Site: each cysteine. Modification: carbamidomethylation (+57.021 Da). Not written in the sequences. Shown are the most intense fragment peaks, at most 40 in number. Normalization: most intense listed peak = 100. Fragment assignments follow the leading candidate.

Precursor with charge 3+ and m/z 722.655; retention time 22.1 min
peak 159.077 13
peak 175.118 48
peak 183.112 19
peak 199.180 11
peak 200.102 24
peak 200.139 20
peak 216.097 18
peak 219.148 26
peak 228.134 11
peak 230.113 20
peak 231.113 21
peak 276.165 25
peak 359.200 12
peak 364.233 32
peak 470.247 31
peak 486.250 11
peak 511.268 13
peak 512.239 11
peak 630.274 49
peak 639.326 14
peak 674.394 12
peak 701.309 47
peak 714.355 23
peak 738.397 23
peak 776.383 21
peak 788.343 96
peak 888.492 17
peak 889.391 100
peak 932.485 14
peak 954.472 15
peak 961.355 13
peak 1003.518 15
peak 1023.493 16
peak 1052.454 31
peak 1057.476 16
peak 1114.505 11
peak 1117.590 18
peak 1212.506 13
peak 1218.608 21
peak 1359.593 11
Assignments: 175.118 = y(1)+, 276.165 = y(2)+, 470.247 = y(4)+, 630.274 = y(5)+, 701.309 = y(6)+, 788.343 = y(7)+, 889.391 = y(8)+, 1052.454 = y(9)+, 364.233 = b(3)+, 511.268 = b(4)+, 639.326 = b(6)+, 738.397 = b(7)+, 954.472 = b(9)+, 1114.505 = b(10)+, 674.394 = b(7)-CH4SO+, 199.180 = a(2)+, 159.077 = SA internal, 228.134 = AGV internal
Top candidate: LLHM(+15.99)AGVTDCYTSACGHTR - very strong
Modifications: oxidation on M4 | Bond coverage: 13 of 18 | Protein: Small ribosomal subunit protein uS5 (PTTT1_LOCUS50395, A0A8J9TYP1) | Location: 198-216 | Stretches of unproven order: L1-H3, A5-G6, T8-D9, G16-H17

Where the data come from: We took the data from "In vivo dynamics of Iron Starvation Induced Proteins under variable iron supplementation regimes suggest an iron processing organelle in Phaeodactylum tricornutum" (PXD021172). The analysed material came from Phaeodactylum tricornutum. Proteolysis: trypsin. What were the spectra measured on? Q Exactive Plus.